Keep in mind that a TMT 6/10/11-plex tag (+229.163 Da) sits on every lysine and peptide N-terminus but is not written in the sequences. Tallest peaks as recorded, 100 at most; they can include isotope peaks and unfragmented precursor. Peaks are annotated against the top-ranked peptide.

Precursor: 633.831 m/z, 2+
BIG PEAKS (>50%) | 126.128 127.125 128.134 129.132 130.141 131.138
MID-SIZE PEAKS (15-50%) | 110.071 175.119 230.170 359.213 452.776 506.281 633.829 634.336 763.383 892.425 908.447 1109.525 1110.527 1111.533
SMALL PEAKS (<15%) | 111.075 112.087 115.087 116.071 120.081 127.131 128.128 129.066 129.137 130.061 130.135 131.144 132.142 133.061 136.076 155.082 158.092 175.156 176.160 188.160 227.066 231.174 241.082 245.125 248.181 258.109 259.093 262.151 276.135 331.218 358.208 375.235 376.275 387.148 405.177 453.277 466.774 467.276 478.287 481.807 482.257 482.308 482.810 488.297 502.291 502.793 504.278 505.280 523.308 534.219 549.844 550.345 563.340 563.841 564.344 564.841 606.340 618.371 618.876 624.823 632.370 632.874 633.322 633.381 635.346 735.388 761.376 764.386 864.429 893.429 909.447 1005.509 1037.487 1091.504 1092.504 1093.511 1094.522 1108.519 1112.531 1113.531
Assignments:
| m/z | ion |
|---|---|
| 175.12 | y1 +R |
| 262.15 | y2 +S |
| 375.24 | y3 +L |
| 504.28 | y4 +E |
| 761.38 | y6 +QE |
| 908.45 | y7 +F |
| 359.21 | b1 +E |
| 506.28 | b2 +F |
| 763.38 | b4 +QE |
| 892.43 | b5 +E |
| 1005.51 | b6 +L |
| 158.09 | y1-NH3 |
| 245.13 | y2-NH3 |
| 358.21 | y3-NH3 |
| 331.22 | a1 |
| 478.29 | a2 |
| 606.34 | a3 |
| 735.39 | a4 |
| 864.43 | a5 |
| 624.82 | parent-H2O(2+) |
| 633.83 | parent(2+) |
| 387.15 | int QEE |
| 405.18 | int FQE |
| 534.22 | int FQEE |
| 112.09 | immonium R-NH3 |
| 120.08 | immonium F |
| 230.17 | tag ion |
| 126.13 | reporter ion |
| 127.13 | reporter ion |
| 127.13 | reporter ion |
| 128.13 | reporter ion |
| 128.13 | reporter ion |
| 129.13 | reporter ion |
| 129.14 | reporter ion |
| 130.14 | reporter ion |
| 130.14 | reporter ion |
| 131.14 | reporter ion |
| 131.14 | reporter ion |
| 132.14 | reporter ion M+1 |
| 231.17 | tag ion M+1 |
| 505.28 | y4 M+1 |
| 634.34 | parent(2+) M+1 |
| 764.39 | b4 M+1 |
| 893.43 | b5 M+1 |
| 909.45 | y7 M+1 |
Candidate: EFQEELSR
Estimated confidence: 99%
Modified residues: only the fixed ones
Calculated mass: 1265.6455 Da
Protein match: Centromere protein F (CENPF, P49454)
Species: Homo sapiens
Neutral mass: 1265.647 Da
Order taken from the database: Q3-E4

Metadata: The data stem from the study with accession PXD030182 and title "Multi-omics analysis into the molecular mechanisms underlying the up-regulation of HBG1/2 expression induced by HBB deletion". In terms of species, the sample is from Homo sapiens. Experimental condition: strain: HUDEP2; material: cells; mixed conditions: wild type and HBB knockout. Protease: trypsin. Fragmentation: HCD; instrument: LTQ Orbitrap.